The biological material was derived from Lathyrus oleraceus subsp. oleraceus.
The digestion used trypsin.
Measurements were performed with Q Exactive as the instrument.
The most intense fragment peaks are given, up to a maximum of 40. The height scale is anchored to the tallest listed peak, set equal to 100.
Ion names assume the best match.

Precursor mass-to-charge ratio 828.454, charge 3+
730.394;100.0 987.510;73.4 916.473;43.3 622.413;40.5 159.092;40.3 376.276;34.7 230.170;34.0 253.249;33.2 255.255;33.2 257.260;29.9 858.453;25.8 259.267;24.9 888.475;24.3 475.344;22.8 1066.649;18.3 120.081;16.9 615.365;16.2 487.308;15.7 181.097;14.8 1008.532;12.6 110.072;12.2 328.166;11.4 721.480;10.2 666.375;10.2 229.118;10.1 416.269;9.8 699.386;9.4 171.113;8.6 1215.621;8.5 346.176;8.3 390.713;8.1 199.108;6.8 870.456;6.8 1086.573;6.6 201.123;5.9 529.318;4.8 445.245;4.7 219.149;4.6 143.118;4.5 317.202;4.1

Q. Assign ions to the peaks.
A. y1 +K[TMT6plex] 376.276, y2 +V 475.344, y3 +F 622.413, y4 +V 721.480, y7 +PTF 1066.649, y10^2 +EAM 699.386, b1 +[TMT6plex]-S 317.202, b2 +V 416.269, b3 +A 487.308, b4 +Q 615.365, b5 +D 730.394, b6 +W 916.473, b7 +A 987.510, b8 +V 1086.573, b9 +E 1215.621, a6 888.475, internal VA-28 143.118, internal VA 171.113, internal PT-18 181.097, internal PT 199.108, internal VE-28 201.123, internal VE 229.118, internal PTF-18 328.166, internal PTF 346.176, internal PTFV 445.245, Imm-F 120.081, Imm-W 159.092, whole tag 230.170

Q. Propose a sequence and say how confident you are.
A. [TMT6plex]-SVAQDWAVEAMPTFVFVK[TMT6plex]
ID confidence: 0.99
Alternative assignments: none

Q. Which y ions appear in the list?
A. y1, y2, y3, y4, y7 and y10.

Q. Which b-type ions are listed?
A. b1, b2, b3, b4, b5, b6, b7, b8 and b9.